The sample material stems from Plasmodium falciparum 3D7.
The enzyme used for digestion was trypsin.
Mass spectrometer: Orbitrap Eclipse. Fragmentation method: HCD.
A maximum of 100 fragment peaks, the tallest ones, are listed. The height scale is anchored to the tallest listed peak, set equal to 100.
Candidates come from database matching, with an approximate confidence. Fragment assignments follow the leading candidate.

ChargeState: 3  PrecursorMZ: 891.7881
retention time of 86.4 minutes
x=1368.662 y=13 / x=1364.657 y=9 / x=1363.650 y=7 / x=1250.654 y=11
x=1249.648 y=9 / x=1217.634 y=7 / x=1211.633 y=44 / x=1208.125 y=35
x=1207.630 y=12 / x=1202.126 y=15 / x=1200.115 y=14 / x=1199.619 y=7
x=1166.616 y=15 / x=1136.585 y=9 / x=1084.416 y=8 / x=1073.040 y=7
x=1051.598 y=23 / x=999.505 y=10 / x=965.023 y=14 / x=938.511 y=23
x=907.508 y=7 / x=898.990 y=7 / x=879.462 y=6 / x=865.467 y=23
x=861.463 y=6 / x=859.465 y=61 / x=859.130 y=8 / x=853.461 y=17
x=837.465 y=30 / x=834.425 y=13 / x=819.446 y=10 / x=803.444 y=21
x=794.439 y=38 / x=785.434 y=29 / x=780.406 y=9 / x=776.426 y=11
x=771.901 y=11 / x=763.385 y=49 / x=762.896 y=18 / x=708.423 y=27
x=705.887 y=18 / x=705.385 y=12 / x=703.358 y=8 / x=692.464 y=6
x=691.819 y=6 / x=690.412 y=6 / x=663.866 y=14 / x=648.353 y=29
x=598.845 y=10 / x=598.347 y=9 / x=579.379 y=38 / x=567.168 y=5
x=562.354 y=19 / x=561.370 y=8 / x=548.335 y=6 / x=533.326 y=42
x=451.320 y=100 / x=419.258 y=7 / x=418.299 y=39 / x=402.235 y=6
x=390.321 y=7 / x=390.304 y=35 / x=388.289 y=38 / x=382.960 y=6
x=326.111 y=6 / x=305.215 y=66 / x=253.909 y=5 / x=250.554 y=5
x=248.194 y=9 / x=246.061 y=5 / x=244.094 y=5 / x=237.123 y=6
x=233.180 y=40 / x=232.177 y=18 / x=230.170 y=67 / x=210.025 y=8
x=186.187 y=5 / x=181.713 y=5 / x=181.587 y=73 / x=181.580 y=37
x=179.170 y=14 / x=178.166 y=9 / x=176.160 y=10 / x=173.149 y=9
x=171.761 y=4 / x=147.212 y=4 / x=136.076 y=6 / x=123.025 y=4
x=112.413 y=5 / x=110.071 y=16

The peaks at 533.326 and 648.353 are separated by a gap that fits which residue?
The interval measures 115.027 and matches aspartate (D), residue mass 115.027.

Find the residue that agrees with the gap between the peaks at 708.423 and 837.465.
A residue mass of 129.043, that of glutamate (E), matches the observed gap of 129.042.

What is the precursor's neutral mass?
Take the m/z, subtract 1.00728, multiply what remains by 3, and you get 2672.342 Da.

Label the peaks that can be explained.
451.320 y1 +K[+304.2071]; 579.379 y2 +Q; 708.423 y3 +E; 837.465 y4 +E; 938.511 y5 +T; 1051.598 y6 +L; 1166.616 y7 +D; 418.299 b1 +[+304.2071]-I; 533.326 b2 +D; 648.353 b3 +D; 763.385 b4 +D; 598.347 b5²⁺ +K[+304.2071]; 663.866 b6²⁺ +M; 561.370 y2-H2O; 562.354 y2-NH3; 690.412 y3-H2O; 819.446 y4-H2O; 705.385 b7-H3PO4²⁺; 762.896 b8-H3PO4²⁺; 390.304 a1; 859.130 precursor-H3PO4³⁺; 305.215 tag ion; 598.845 b5²⁺ M+1; 705.887 b7-H3PO4²⁺ M+1

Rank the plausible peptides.
* [+304.2071]-IDDDK[+304.2071]MT[+79.9663]DLTEEQK[+304.2071] (high)

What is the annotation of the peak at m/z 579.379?
What appears at m/z 579.379 is y2, namely the last 2 residues (QK), charge 1+.

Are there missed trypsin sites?
1, C-terminal to K5.